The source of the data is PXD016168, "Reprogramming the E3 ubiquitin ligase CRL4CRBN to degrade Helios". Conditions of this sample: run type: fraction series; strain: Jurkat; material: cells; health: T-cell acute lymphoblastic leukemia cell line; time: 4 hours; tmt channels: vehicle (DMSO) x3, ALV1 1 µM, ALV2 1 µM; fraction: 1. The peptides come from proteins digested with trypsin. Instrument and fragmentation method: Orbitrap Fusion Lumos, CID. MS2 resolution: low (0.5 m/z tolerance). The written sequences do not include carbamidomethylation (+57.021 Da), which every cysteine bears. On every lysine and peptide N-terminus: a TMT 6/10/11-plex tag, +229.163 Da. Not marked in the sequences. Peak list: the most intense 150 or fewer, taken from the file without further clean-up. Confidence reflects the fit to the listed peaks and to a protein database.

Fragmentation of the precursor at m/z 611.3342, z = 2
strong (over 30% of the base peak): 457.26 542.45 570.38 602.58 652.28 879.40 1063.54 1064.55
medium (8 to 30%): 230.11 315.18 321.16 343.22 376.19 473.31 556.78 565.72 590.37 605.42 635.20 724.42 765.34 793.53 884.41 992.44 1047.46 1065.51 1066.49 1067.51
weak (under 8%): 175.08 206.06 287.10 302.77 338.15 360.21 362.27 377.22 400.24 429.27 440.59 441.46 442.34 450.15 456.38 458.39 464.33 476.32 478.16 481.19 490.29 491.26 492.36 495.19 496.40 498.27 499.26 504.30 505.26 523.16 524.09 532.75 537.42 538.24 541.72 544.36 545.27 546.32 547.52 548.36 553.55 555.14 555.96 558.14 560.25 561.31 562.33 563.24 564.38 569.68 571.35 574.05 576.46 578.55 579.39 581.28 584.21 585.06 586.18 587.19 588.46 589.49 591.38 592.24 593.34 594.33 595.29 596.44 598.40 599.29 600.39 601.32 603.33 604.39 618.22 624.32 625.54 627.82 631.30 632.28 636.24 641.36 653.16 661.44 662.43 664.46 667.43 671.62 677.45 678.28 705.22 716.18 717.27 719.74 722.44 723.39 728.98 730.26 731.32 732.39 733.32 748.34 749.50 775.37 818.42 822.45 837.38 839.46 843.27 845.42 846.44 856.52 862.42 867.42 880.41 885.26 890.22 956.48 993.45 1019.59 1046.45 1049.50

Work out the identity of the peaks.
| m/z | ion |
|---|---|
| 315.18 | a1 |
| 321.16 | y2-NH3 |
| 338.15 | y2 |
| 343.22 | b1 |
| 429.27 | a2 |
| 457.26 | b2 |
| 458.39 | b2 isotope |
| 481.19 | y3-NH3 |
| 498.27 | y3 |
| 542.45 | a3 |
| 555.14 | y4 |
| 570.38 | b3 |
| 571.35 | b3 isotope |
| 602.58 | precursor-H2O++ |
| 635.20 | y5-NH3 |
| 636.24 | y5-NH3 isotope |
| 652.28 | y5 |
| 653.16 | y5 isotope |
| 667.43 | b4 |
| 724.42 | b5 |
| 765.34 | y6 |
| 879.40 | y7 |
| 880.41 | y7 isotope |
| 884.41 | b6 |
| 885.26 | b6 isotope |
| 1047.46 | b7 |

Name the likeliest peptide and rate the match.
LNIPGCYR
Confidence: 99%

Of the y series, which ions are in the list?
y2, y3, y4, y5, y6 and y7.

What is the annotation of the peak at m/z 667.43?
The identity of the m/z 667.43 peak is b4: the first 4 residues (LNIP), charge 1+.

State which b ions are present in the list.
b1, b2, b3, b4, b5, b6 and b7.

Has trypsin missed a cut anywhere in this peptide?
No.